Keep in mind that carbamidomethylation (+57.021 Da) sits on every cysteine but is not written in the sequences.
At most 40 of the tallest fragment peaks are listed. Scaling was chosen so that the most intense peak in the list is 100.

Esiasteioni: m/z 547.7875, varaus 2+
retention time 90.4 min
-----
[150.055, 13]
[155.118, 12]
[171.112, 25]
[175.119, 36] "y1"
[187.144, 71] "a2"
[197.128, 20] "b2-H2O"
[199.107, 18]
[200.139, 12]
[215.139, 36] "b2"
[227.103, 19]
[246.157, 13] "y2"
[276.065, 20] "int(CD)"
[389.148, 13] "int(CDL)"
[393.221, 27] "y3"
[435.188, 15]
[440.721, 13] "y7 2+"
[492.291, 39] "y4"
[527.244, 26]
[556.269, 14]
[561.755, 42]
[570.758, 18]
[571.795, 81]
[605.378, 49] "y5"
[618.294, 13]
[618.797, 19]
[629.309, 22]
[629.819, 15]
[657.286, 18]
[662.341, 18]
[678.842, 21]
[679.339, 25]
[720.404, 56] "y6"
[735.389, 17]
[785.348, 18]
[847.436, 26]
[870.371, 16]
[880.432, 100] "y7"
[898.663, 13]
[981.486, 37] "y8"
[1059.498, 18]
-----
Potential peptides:
  LTCDLVFAR (almost certain)
Mods: only the fixed ones; Precursor error: +1.3 ppm; Backbone bonds with an ion: 8 of 8; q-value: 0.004; Organism: Aquifex aeolicus; Order not shown by the fragments: none

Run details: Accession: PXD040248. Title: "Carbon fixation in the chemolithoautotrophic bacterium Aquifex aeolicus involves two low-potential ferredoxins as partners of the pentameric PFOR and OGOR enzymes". Sampled organism(s): Aquifex aeolicus. Experimental condition: strain: VF5; material: cells; medium: SME mineral medium with H2/CO2 and thiosulfate; time: late exponential phase; extract: soluble fraction. Protein cleavage by trypsin. Fragmentation by HCD; spectra measured on Q Exactive.